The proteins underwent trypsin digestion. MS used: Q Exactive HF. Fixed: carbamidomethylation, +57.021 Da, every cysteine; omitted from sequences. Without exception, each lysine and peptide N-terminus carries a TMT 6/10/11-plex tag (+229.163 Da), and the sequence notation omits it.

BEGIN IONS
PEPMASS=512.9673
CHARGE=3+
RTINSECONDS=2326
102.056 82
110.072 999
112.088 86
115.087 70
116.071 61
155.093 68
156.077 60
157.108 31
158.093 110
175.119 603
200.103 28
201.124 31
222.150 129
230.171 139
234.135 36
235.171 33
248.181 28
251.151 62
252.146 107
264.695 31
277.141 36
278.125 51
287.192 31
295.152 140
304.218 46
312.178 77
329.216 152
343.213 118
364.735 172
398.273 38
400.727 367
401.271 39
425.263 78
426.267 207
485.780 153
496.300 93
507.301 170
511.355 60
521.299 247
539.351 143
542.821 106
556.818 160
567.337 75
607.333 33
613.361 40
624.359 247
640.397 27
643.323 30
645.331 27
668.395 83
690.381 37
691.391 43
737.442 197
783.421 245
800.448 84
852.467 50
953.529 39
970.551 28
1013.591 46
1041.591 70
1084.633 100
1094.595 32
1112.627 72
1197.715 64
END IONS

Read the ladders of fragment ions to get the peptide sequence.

The precursor ion (m/z 512.9673, charge 3+) has a neutral mass of 1535.880 Da.

We read the y series from the C-terminus, starting from water plus a proton (19.018):
y1 175.119: +156.101 = R
y2 312.178: +137.059 = H
y3 425.263: +113.085 = L/I
y4 496.300: +71.037 = A
y5 567.337: +71.037 = A
y6 624.359: +57.022 = G
y7 737.442: +113.083 = L/I
y8 852.467: +115.025 = D
y10 1094.595: +242.128 = a gap, perhaps E + L/I
Beyond the last y ion, up to the whole peptide (MH+): 442.29 = a gap, perhaps G + R, or N + V, after taking off the terminal +229.16

In the b series, reading runs from the N-terminus and begins at a proton (1.007):
b1 287.192: +286.185 = G with the terminal +229.16
b? 800.448: +513.256 = an unassigned stretch
b? 970.551: +170.103 = a gap, perhaps A + V, or G + L/I
b? 1041.591: +71.040 = A
b? 1112.627: +71.036 = A
Last b ion to whole peptide (MH+, less water): 406.25 = an unassigned stretch

Given the precursor mass, the b ion at 287.192 and the y ion at 1094.595 break bonds that are 156.11 apart: R

Reading, N- to C-terminus: GR<242.128>DLGAALHR (unresolved stretches are given as masses). Each L may be isoleucine.

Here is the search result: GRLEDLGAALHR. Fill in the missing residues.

242.128: LE, 242.127 by calculation
Calculated mass 1535.874 Da; observed 1535.880 Da.

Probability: 0.99
Assigned peaks:
102.056 imm E
110.072 imm H
112.088 imm R-NH3
157.108 y1-H2O
158.093 y1-NH3
175.119 y1
200.103 internal-GAA
222.150 b2^2+
230.171 tag ion
251.151 internal-LH
287.192 b1
295.152 y2-NH3
312.178 y2
343.213 b4^2+
400.727 b5^2+
425.263 y3
426.267 b2-NH3
485.780 b7^2+
496.300 y4
521.299 b8^2+
539.351 b3-NH3
556.818 b9^2+
567.337 y5
607.333 y6-NH3
613.361 b10^2+
624.359 y6
668.395 b4-NH3
737.442 y7
783.421 b5-NH3
800.448 b5
852.467 y8
953.529 b7-NH3
970.551 b7
1013.591 a8
1041.591 b8
1084.633 a9
1094.595 y10
1112.627 b9